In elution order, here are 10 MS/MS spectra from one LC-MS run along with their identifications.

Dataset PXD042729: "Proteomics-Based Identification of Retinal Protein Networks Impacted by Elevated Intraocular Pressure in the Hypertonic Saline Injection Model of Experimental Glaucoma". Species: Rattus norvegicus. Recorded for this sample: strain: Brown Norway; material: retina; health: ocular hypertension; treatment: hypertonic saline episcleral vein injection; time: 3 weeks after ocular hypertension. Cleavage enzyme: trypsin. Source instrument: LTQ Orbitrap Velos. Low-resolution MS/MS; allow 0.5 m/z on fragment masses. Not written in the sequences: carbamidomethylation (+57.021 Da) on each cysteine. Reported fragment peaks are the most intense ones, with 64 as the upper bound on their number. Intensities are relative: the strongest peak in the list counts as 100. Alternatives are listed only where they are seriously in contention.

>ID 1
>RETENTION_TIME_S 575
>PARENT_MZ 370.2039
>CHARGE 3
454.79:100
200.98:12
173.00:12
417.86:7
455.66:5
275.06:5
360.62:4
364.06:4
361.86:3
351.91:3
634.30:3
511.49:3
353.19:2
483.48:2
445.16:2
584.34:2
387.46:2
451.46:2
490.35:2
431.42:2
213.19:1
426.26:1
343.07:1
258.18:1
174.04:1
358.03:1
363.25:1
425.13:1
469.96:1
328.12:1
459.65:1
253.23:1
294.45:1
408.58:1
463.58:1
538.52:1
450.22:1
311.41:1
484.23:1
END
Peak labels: y8^2+ 454.79, b2 200.98, a2 173.00, y2 275.06, y9^2+ 511.49, b4-18 353.19
Proposed peptides:
1. SLGLYGKDQK, probable, 95%
Monoisotopic mass: 1107.5924 Da | Mass error: -2.3 ppm | Order taken from the database: G3-D8, Q9-K10

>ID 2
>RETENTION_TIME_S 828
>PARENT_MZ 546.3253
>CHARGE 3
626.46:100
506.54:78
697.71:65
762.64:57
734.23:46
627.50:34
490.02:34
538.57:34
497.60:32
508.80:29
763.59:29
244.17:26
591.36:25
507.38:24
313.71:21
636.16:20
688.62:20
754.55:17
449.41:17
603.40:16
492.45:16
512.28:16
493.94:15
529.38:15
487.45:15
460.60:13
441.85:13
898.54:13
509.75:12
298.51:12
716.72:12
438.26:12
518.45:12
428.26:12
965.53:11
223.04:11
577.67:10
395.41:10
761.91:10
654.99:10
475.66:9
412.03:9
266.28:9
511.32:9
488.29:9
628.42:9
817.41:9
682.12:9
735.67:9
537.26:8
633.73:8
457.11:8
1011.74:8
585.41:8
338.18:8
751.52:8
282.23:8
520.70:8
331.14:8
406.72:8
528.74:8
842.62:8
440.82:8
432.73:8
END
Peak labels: y6 626.46, b10^2+ 506.54, b14^2+ 697.71, y15^2+ 762.64, y14^2+ 734.23, y6 isotope 627.50, y14^3+ 490.02, b10-18^2+ or b15^3+ 497.60, y2 244.17, b14-18^2+ 688.62, y5 529.38, y4 428.26, y12^2+ 654.99, y5-18 511.32, b6-17 537.26, b9^2+ or b5 457.11, b10 1011.74, b8^2+ 406.72
Proposed peptides:
1. LGASKPKETVPTLAPK, secure, 99%
Monoisotopic mass: 1635.9560 Da | Mass error: -1.2 ppm | From protein: PEST proteolytic signal-containing nuclear protein (Pcnp, Q7TP40) | Position in protein: 101-116 | Order taken from the database: A3-S4, K5-E8, T9-V10, L13-A14, P15-K16

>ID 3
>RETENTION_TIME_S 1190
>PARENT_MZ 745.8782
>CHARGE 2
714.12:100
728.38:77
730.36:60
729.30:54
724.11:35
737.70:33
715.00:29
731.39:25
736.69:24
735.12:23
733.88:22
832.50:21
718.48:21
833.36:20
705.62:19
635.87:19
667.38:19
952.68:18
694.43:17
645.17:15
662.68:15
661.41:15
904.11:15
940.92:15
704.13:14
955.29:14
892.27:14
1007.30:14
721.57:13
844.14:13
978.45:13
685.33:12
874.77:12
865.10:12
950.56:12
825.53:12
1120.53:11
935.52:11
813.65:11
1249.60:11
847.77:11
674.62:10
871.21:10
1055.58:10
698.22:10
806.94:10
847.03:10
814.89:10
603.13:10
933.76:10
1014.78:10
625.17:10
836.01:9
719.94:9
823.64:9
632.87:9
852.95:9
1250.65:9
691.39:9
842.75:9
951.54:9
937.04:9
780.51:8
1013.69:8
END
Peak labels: b6 728.38, precursor-17^2+ 737.70, y8 1007.30, y9 1120.53, y10 1249.60, y10 isotope 1250.65
Proposed peptides:
1. IQELEDM[+15.9949]LAKER, probable, 90%
Monoisotopic mass: 1489.7446 Da | Mass error: -1.9 ppm | Order taken from the database: I1-Q2, E5-D6, M7-R12

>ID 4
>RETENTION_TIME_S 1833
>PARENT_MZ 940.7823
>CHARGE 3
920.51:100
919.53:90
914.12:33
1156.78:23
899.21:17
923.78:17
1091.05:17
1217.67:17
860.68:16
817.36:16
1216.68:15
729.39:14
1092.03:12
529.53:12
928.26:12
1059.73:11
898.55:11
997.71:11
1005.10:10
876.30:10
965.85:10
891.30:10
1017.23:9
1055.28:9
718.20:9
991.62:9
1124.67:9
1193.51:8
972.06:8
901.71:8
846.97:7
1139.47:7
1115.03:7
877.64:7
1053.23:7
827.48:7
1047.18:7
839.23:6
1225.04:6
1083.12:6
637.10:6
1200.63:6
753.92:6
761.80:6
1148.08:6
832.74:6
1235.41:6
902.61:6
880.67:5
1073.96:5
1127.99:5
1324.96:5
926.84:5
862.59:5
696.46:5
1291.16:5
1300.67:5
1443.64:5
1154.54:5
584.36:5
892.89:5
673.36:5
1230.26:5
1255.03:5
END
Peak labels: y22^3+ 860.68, y10 1216.68, b13^2+ 729.39, y4 529.53, b8 928.26, y17^2+ 997.71, y18^2+ 1055.28, y8 991.62, b7 827.48, y7 862.59
Proposed peptides:
1. KLMHMADTIEEGTM[+15.9949]PKEMSDIIQR, probable, 85%
2. another sequence or form, outside chance, 15%
Monoisotopic mass: 2819.3326 Da | Mass error: -2.7 ppm | Order taken from the database: K1-L2, M3-A6, I9-T13, P15-K16, M18-D20, I21-R24

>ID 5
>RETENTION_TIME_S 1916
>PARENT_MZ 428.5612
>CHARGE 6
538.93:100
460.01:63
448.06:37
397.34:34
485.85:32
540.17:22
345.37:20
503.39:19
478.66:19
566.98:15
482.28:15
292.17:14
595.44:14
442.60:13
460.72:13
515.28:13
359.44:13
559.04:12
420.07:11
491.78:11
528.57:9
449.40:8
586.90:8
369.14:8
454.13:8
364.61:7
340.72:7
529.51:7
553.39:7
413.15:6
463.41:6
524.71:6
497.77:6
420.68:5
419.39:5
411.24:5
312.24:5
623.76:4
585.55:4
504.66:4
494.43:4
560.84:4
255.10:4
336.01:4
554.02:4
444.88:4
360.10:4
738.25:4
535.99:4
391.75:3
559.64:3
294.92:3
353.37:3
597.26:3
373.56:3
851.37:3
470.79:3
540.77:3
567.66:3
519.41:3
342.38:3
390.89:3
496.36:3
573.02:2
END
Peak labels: b11^2+ or y9^2+ 538.93, y12^3+ 460.01, b10^2+ 503.39, b12^2+ or y10^2+ 595.44, y4 553.39, b7 738.25, b8 851.37
Proposed peptides:
1. AADHVEDLPGALSTLSDLHAHKLR, probable, 95%
Monoisotopic mass: 2565.3299 Da | Mass error: -2.5 ppm | Order taken from the database: A1-D7, P9-G10, A11-L12, S13-A20, H21-R24

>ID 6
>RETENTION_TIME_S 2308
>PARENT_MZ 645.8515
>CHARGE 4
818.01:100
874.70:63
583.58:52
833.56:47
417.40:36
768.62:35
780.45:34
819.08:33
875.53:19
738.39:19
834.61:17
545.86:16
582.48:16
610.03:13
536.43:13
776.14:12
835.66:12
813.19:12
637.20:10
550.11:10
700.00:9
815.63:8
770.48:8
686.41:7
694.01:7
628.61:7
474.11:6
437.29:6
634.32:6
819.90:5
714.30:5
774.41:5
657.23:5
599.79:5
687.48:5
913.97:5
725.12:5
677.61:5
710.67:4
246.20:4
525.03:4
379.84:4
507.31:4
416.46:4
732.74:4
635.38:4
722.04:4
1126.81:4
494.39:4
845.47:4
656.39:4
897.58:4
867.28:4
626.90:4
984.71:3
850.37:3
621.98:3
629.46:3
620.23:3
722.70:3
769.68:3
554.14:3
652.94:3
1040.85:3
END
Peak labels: b16^2+ 818.01, b17^2+ 874.70, b17^3+ 583.58, y7 833.56, y7^2+ 417.40, b15^2+ 768.62, y7 isotope 834.61, b16^3+ 545.86, b11^2+ 550.11, y7-18 815.63
Proposed peptides:
1. IRASNTGAGDRFSSDVLPTLLVYK, probable, 90%
Monoisotopic mass: 2579.3708 Da | Mass error: +2.4 ppm | From protein: Phosducin (Pdc, P20942) | Position in protein: 170-193 | Order taken from the database: I1-R11, F12-D15, P18-K24

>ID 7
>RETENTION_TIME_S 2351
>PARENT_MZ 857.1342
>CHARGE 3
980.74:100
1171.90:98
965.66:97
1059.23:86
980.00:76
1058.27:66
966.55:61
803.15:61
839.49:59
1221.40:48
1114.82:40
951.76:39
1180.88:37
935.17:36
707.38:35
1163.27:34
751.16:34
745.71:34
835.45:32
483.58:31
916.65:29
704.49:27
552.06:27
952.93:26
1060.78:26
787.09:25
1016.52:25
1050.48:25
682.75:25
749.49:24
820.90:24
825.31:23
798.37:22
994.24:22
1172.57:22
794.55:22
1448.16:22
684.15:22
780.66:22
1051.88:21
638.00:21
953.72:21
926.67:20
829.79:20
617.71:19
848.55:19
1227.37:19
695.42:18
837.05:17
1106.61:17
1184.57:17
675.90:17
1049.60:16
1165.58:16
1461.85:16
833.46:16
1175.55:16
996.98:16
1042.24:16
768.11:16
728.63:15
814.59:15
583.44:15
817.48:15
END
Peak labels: y21^2+ 1171.90, y8 965.66, y17^2+ 980.00, y19^2+ 1058.27, y8 isotope 966.55, b15^2+ 803.15, y22^2+ 1221.40, y20^2+ 1114.82, y16^2+ 951.76, y10 1180.88, y8^2+ 483.58, b19^2+ 1050.48, y6 682.75, b18^2+ 994.24, b12^2+ 638.00, b13^2+ 695.42, y5 583.44
Proposed peptides:
1. KVNLGVGAYRTDDSQPWVLPVVR, secure, 99%
Monoisotopic mass: 2568.3813 Da | Mass error: -0.2 ppm | From protein: Aspartate aminotransferase, cytoplasmic (Got1, P13221) | Position in protein: 33-55 | Order taken from the database: G5-V6, A8-D12, S14-Q15, P16-W17, P20-R23

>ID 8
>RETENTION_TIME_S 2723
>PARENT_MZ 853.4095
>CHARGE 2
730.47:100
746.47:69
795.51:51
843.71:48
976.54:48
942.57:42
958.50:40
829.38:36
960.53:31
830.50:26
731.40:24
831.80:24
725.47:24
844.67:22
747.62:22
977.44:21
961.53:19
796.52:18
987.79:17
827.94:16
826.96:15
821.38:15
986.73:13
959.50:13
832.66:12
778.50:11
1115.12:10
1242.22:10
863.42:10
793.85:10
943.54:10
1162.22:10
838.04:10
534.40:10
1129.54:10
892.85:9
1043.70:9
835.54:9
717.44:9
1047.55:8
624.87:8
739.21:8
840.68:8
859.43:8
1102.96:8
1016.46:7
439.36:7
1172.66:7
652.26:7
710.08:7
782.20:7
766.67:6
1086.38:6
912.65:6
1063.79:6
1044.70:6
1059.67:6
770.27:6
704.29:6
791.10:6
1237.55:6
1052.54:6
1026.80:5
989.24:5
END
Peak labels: y6 730.47, b7-18 746.47, y7 843.71, b9 976.54, y8 942.57, b9-18 958.50, y6 isotope 731.40, b7-18 isotope 747.62, b9 isotope 977.44, b9-18 isotope 959.50, b8 863.42, y8 isotope 943.54, y4 or b5 534.40, y9 1043.70, y9 isotope 1044.70
Proposed peptides:
1. GAEEM[+15.9949]ETVIPVDIMR, probable, 90%
Monoisotopic mass: 1704.8063 Da | Mass error: -1.1 ppm | From protein: Parkinson disease protein 7 homolog (Park7, O88767) | Position in protein: 13-27 | Order taken from the database: G1-E6, P10-R15

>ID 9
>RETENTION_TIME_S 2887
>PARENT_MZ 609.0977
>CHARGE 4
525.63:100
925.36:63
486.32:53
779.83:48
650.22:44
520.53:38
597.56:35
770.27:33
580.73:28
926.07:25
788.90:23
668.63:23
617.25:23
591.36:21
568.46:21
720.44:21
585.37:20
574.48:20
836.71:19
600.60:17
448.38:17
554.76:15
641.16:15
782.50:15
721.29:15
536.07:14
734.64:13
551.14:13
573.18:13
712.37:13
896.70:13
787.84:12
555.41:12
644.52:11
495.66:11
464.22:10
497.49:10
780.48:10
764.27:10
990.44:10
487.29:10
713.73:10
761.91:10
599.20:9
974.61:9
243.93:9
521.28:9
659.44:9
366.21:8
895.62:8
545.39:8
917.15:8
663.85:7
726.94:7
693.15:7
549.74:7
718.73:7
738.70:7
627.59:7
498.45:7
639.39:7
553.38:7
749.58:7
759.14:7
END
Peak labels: b16^2+ 925.36, y4 486.32, b17^3+ 650.22, y13^2+ 770.27, y12^2+ 720.44, y5 585.37, b8^2+ 448.38, b10^2+ 554.76, b7 782.50, y4 isotope 487.29, b17^2+ 974.61, b8 895.62
Proposed peptides:
1. [+42.0106]-AALKDQLIVNLLKEEQVPQNK, probable, 90%
Monoisotopic mass: 2432.3639 Da | Mass error: -0.9 ppm | Order taken from the database: A1-L7, L11-Q16, P18-K21

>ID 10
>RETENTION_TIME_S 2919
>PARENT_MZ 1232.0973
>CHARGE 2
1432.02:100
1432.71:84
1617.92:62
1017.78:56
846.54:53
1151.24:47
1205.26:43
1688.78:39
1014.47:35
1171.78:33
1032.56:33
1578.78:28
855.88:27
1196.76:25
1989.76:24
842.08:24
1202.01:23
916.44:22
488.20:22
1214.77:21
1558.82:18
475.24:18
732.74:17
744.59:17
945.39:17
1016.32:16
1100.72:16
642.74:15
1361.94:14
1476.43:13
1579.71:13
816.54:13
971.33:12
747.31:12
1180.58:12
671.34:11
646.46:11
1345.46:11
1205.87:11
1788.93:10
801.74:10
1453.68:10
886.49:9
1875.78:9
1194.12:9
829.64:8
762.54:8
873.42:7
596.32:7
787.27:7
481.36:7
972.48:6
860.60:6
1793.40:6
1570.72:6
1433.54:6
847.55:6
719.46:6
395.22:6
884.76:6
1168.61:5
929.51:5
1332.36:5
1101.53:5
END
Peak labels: y14 1432.02, y15 1617.92, b9 846.54, y16 1688.78, b10-18 1014.47, y12 1171.78, b10 1032.56, y23^2+ 1196.76, y5 475.24, y11 1100.72, b18 1875.78, b9 isotope 847.55, y9 884.76
Proposed peptides:
1. AGFEAAEVAWPYAESPQALASAAR, probable, 90%
Monoisotopic mass: 2462.1866 Da | Mass error: -2.7 ppm | From protein: Putative hydroxypyruvate isomerase (Hyi, F1LZJ4) | Position in protein: 30-53 | Order taken from the database: G2-V8, P11-Y12, E14-S15, P16-A18, A20-R24